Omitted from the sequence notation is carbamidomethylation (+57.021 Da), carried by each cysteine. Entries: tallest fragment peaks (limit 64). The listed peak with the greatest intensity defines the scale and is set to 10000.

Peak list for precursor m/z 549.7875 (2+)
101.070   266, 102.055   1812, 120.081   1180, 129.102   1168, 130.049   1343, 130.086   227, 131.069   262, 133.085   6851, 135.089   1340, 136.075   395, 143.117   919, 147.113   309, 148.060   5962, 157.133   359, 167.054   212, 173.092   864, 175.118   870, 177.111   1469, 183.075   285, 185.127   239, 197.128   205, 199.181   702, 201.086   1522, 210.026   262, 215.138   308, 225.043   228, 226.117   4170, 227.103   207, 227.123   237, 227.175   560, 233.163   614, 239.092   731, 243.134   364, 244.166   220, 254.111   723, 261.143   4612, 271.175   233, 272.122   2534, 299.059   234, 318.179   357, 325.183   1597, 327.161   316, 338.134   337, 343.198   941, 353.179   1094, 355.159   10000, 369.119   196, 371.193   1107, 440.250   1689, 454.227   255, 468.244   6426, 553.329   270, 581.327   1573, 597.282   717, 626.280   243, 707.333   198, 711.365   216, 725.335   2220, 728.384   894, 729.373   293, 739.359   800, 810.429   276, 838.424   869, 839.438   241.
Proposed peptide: EAAVPQEIIE
Chance of being right: 0.99
Mods: none
Elemental formula: C48H79N11O18
Share of listed intensity explained: 71%
Cleavages seen: 7 of 9
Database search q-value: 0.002
Source protein: Citrate synthase 2 (citZ, P39120)
Protein positions: 69-78
Organism: Bacillus subtilis
Observed mass: 1097.560 Da
Identified fragments:
101.070   266 imm(Q), 102.055   1812 a1, 120.081   1180 n/a, 129.102   1168 n/a, 130.049   1343 y1-H2O, 130.086   227 n/a, 131.069   262 n/a, 133.085   6851 n/a, 135.089   1340 n/a, 136.075   395 n/a, 143.117   919 n/a, 147.113   309 n/a, 148.060   5962 y1, 157.133   359 n/a, 167.054   212 n/a, 173.092   864 a2, 175.118   870 n/a, 177.111   1469 n/a, 183.075   285 b2-H2O, 185.127   239 n/a, 197.128   205 int. VP, 199.181   702 int. II-CO, 201.086   1522 b2, 210.026   262 n/a, 215.138   308 n/a, 225.043   228 n/a, 226.117   4170 int. PQ, 227.103   207 n/a, 227.123   237 int. PQ isotope, 227.175   560 int. II, 233.163   614 n/a, 239.092   731 n/a, 243.134   364 y2-H2O, 244.166   220 n/a, 254.111   723 b3-H2O, 261.143   4612 y2, 271.175   233 n/a, 272.122   2534 b3, 299.059   234 n/a, 318.179   357 n/a, 325.183   1597 int. VPQ, 327.161   316 n/a, 338.134   337 n/a, 343.198   941 a4, 353.179   1094 b4-H2O, 355.159   10000 int. PQE, 369.119   196 n/a, 371.193   1107 b4, 440.250   1689 a5, 454.227   255 int. VPQE, 468.244   6426 b5, 553.329   270 n/a, 581.327   1573 int. PQEII, 597.282   717 n/a, 626.280   243 n/a, 707.333   198 b7-H2O, 711.365   216 y6-NH3, 725.335   2220 b7, 728.384   894 y6, 729.373   293 n/a, 739.359   800 n/a, 810.429   276 y7-NH3, 838.424   869 b8, 839.438   241 n/a.

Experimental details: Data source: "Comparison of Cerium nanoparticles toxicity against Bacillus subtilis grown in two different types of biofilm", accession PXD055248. The sample comes from Bacillus subtilis. The study compares the proteome of Bacillus subtilis grown in two biofilm modes, pellicle biofilm and swarming, and the bacterial response to cerium oxide and SiO2 nanoparticles at high and low concentrations in each mode. Shotgun proteomics was used to find differences linked to growth mode, such as sporulation, and to nanoparticle exposure, such as iron homeostasis. Experimental condition: strain: NCIB3610. The digest was prepared with trypsin. For these measurements the instrument was Q Exactive.